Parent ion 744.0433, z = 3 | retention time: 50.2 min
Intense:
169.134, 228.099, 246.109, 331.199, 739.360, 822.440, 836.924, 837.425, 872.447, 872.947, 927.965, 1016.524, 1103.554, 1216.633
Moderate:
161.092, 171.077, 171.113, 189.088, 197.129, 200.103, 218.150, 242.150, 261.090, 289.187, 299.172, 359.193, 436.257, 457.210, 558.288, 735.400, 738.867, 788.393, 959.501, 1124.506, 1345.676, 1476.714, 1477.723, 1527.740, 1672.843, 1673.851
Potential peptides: {"TSGLQAPVMELSGHSGEIFAAK": "99%"}
PTMs: none
Elemental formula: C97H156N26O32S
Share of listed intensity explained: 98%
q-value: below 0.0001
Residues the ladder does not order: T1-S2, G16-I18, A21-K22
Explained peaks: [(161.092, "a2"), (169.134, "internal PV-CO"), (171.077, "b2-H2O"), (171.113, "internal GL"), (189.088, "b2"), (197.129, "internal PV"), (200.103, "internal QA"), (218.150, "y2"), (228.099, "b3-H2O"), (242.150, "internal LQ"), (246.109, "b3"), (261.090, "internal ME"), (289.187, "y3"), (299.172, "internal GLQ"), (331.199, "a4"), (359.193, "b4"), (436.257, "y4"), (457.210, "internal PVME"), (558.288, "b6"), (735.400, "y7"), (738.867, "y14 2+"), (739.360, "b15-H2O 2+"), (788.393, "y15 2+"), (822.440, "y8"), (836.924, "y16 2+"), (837.425, "y16 2+ isotope"), (872.447, "y17 2+"), (872.947, "y17 2+ isotope"), (927.965, "y18-NH3 2+"), (959.501, "y9"), (1016.524, "y10"), (1103.554, "y11"), (1216.633, "y12"), (1345.676, "y13"), (1476.714, "y14"), (1477.723, "b15-H2O"), (1672.843, "y16"), (1673.851, "y16 isotope")]

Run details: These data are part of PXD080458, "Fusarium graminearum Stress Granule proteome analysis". Organism: Fusarium graminearum. Recorded for this sample: extract: stress granule-enriched fraction. Enzyme used for proteolysis: trypsin. Spectrometer: Q Exactive.